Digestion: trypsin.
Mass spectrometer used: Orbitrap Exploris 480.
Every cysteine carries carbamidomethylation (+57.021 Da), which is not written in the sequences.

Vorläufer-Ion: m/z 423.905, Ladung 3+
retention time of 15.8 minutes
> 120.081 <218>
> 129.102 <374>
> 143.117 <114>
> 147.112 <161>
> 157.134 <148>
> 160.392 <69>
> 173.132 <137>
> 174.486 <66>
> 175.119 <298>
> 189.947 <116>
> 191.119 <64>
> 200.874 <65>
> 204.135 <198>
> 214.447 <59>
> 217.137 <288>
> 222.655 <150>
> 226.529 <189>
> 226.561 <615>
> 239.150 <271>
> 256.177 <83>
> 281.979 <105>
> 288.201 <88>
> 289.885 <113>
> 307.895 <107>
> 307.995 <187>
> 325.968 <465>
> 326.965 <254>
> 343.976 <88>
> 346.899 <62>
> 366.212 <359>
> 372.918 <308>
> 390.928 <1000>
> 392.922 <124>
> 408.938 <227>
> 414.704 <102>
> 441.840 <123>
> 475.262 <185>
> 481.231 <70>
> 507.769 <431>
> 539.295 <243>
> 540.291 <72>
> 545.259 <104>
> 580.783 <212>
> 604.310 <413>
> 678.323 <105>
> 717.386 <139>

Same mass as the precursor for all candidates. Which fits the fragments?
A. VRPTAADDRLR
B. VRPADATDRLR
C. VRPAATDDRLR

It is B, VRPADATDRLR. Compare the matched b and y ions: 5 for A, 7 for B and 5 for C.

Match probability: 0.99
Peak assignments: b2-NH3++ = 120.081, y1 = 175.119, y3++ = 222.655, b2-NH3 = 239.150, b2 = 256.177, y2 = 288.201, y6++ = 366.212, y9++ = 507.769, b5 = 539.295